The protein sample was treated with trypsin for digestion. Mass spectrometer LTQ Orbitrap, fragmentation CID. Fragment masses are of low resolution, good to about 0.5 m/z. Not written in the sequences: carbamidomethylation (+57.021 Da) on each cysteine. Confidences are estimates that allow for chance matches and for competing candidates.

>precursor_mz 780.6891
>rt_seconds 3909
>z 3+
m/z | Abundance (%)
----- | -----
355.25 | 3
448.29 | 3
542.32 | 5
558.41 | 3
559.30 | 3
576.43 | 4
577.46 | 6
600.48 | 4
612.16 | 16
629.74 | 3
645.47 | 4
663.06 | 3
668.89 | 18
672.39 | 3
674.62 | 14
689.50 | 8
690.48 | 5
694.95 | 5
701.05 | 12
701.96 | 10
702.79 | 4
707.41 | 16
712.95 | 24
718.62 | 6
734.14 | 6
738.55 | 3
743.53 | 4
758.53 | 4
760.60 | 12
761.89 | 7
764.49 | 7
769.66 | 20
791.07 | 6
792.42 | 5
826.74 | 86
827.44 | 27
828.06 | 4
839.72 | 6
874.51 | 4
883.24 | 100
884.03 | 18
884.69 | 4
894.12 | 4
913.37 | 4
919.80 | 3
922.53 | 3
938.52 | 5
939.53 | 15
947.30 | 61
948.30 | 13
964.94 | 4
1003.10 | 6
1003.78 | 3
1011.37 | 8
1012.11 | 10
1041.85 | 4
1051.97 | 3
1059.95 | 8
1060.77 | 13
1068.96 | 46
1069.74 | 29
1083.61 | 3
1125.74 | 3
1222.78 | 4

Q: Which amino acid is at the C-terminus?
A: Lysine, i.e. K.

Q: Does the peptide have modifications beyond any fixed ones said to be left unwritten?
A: No.

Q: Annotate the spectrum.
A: 448.29 b4, 576.43 b5, 612.16 y10^2+, 672.39 b6-NH3, 674.62 y17^3+, 689.50 b6, 690.48 b6 isotope, 712.95 y18^3+, 760.60 b7, 826.74 y14^2+, 883.24 y15^2+, 947.30 y16^2+, 1011.37 y17^2+, 1059.95 y18-NH3^2+ or y18-H2O^2+, 1068.96 y18^2+

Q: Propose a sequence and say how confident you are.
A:
#1 GFDQQLANMIGQYMECHGIK | very strong